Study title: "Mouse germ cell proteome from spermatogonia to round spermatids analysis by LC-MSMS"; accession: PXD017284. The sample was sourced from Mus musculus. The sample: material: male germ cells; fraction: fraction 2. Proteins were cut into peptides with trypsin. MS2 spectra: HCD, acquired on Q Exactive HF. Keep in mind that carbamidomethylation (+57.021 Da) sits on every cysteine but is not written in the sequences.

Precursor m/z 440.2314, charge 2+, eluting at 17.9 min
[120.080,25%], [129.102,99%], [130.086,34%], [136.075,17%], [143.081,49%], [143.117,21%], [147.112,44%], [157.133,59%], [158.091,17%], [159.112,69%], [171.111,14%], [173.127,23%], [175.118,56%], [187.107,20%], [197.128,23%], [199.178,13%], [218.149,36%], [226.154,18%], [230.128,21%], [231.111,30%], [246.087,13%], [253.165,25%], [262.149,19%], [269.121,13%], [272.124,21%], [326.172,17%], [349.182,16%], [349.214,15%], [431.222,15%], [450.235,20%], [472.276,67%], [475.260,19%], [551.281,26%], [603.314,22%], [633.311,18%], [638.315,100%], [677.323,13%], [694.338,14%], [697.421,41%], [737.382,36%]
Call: AAVSTTMAK
Confidence in the match: 99%
Mods: none | Elemental formula: C36H66N10O13S | Precursor mass error: -5.6 ppm | Intensity explained: 38% | From protein: Fanconi anemia group I protein homolog (Fanci, Q8K368) | Location: 1233-1241 | Neutral mass: 878.448 Da | Order not fixed by the main ion series: T6-M7
Fragment annotation: 129.102 y1-18, 130.086 y1-17, 143.081 b2, 147.112 y1, 218.149 y2, 431.222 parent-18^2+, 450.235 y4, 551.281 y5, 638.315 y6, 737.382 y7